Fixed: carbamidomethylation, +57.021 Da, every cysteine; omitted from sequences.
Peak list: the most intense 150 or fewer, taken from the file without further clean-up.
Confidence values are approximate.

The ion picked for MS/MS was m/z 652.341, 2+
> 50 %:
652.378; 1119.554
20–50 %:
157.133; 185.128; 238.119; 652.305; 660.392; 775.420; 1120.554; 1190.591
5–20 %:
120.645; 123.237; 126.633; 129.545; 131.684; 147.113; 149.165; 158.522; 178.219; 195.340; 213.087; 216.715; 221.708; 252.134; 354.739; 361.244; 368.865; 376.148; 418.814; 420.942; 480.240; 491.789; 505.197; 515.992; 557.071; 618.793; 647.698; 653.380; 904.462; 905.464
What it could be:
1) LAGGTEDALDTIK (99%)
Mods: none
Molecular formula: C55H94N14O22
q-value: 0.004
Protein match: Enolase (eno, A5FN12)
Location: 211-223
Species: Flavobacterium johnsoniae
Observed mass: 1302.667 Da
Termini: one end was not made by the enzyme
Marked peaks: y1 = 147.113 | a2 = 157.133 | b2 = 185.128 | y3 = 361.244 | y6 = 660.392 | y7 = 775.420 | y8 = 904.462 | y8 isotope = 905.464 | y11 = 1119.554 | y11 isotope = 1120.554 | y12 = 1190.591

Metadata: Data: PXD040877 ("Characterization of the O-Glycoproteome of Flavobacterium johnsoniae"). Derived from Flavobacterium johnsoniae UW101. Sample conditions: strain: UW101; extract: SDS-PAGE gel bands, trypsin digest. Protein cleavage by trypsin. These spectra were measured on Orbitrap Fusion Lumos.